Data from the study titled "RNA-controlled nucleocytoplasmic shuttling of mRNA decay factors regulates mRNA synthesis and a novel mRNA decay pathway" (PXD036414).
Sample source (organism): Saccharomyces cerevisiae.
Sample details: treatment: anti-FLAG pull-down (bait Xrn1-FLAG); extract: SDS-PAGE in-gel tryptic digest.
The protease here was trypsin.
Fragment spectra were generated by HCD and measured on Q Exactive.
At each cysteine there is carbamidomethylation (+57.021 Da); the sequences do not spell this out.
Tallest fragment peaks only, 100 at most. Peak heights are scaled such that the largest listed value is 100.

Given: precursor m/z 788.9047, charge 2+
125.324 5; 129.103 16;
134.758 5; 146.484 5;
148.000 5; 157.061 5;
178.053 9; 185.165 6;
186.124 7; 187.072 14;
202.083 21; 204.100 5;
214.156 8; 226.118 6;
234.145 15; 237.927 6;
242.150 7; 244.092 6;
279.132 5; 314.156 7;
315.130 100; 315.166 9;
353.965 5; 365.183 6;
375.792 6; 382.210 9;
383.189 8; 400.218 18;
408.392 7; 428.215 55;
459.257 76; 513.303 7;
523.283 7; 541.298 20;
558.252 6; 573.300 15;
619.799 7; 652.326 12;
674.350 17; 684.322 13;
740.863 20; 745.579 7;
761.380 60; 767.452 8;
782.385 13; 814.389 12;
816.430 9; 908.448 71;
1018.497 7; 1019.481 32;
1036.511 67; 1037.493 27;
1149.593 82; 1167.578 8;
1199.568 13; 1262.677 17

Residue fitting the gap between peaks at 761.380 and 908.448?
The two peaks differ by 147.068; this matches phenylalanine (F), residue mass 147.068.

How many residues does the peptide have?
Length: 14 residues.

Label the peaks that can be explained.
234.15 -> y2+ | 459.26 -> y4+ | 573.30 -> y5+ | 674.35 -> y6+ | 761.38 -> y7+ | 908.45 -> y8+ | 1036.51 -> y9+ | 1149.59 -> y10+ | 1262.68 -> y11+ | 187.07 -> b2+ | 315.13 -> b3+ | 428.22 -> b4+ | 541.30 -> b5+ | 816.43 -> b7+ | 129.10 -> y1-H2O+ | 1018.50 -> y9-H2O+ | 1019.48 -> y9-NH3+ | 523.28 -> b5-H2O+ | 652.33 -> b6-NH3+ | 400.22 -> a4+ | 513.30 -> a5+ | 214.16 -> int QI-CO | 226.12 -> int PQ | 242.15 -> int QI | 244.09 -> int DQ

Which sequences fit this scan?
ADQILQFSTNPQSK (99%)